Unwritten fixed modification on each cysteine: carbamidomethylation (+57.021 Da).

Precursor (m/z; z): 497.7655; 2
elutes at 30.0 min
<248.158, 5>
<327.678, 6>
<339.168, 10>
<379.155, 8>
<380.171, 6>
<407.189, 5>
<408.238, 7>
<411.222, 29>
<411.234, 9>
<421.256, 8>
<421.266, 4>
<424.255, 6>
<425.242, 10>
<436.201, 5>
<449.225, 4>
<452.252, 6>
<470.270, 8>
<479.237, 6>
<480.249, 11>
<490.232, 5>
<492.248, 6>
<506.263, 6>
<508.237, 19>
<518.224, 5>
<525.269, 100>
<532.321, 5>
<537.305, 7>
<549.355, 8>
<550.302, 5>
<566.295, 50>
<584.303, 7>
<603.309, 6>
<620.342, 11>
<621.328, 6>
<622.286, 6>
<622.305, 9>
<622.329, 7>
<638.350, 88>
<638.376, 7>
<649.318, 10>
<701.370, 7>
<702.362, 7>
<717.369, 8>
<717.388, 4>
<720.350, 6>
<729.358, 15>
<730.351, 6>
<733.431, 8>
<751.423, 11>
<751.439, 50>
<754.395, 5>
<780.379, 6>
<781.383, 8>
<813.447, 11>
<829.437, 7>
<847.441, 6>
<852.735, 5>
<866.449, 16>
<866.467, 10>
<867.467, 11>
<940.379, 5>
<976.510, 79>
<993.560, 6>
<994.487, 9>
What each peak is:
248.16	y(2)
411.22	y(3)
525.27	y(4)
638.35	y(5)
751.44	y(6)
866.47	y(7)
584.30	b(5)
508.24	y(4)-NH3
620.34	y(5)-H2O
621.33	y(5)-NH3
733.43	y(6)-H2O
339.17	b(3)-H2O
452.25	b(4)-H2O
566.30	b(5)-H2O
729.36	b(6)-H2O
730.35	b(6)-NH3
492.25	internal INYT
867.47	y(7) isotope
First choice: QDLINYTK, 99%
Elemental formula: C44H71N11O15; Error: +3.4 ppm; Cleavages seen: 6 of 7; Residues whose order the peaks leave open: T7-K8

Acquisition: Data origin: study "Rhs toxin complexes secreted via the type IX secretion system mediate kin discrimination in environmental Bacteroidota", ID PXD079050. The sample material stems from Chryseobacterium nematophagum. The sample: material: culture supernatant (secreted proteins); time: overnight culture; extract: TCA precipitation. Enzyme used for proteolysis: trypsin. MS used: timsTOF HT.